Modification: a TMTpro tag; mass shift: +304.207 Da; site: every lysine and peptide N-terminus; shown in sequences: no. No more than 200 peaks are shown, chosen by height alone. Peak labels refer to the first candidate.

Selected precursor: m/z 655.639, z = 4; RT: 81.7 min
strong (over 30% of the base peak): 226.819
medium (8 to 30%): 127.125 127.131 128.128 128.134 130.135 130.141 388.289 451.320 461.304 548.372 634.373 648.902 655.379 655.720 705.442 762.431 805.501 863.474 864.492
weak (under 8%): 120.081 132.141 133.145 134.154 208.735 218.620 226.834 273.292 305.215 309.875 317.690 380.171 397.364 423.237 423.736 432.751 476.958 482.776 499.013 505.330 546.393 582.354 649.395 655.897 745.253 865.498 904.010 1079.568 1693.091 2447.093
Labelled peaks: y5 = 864.49 | b3 = 634.37 | b4 = 762.43 | reporter ion = 130.14 | reporter ion = 128.13 | reporter ion = 128.13 | reporter ion = 127.13 | y7 2+ = 705.44 | y6 2+ = 648.90 | y1 = 451.32 | b5 = 863.47 | reporter ion = 127.13 | y9 2+ = 805.50 | reporter ion = 130.14 | y5 13C = 865.50 | reporter ion = 134.15 | intact tag = 305.22 | b2 = 505.33 | reporter ion = 133.15 | reporter ion = 132.14 | imm. F = 120.08 | b7-H2O = 1079.57 | y5 2+ = 432.75 | y2 = 582.35
Assignment: SIEQTFSIIKPNAMK
Certainty: firm
Other candidates: none found
Theoretical neutral mass: 2618.5287 Da | Explained intensity: 43% | Protein's organism: Bdellovibrio bacteriovorus | Precursor neutral mass: 2618.527 Da

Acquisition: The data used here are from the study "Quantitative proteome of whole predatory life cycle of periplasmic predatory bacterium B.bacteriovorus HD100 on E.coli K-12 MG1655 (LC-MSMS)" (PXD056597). The sample was prepared from Bdellovibrio bacteriovorus HD100. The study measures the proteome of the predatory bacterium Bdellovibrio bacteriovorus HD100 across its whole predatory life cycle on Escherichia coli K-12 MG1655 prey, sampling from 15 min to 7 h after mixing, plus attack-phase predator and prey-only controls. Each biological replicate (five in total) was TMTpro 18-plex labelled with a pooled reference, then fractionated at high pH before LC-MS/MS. Recorded for this sample: strain: HD100 and K-12 MG1655; material: cell pellet; genotype: wild type; medium: Ca/HEPES buffer. Digested with trypsin. The instrument in this experiment was Orbitrap Fusion Lumos.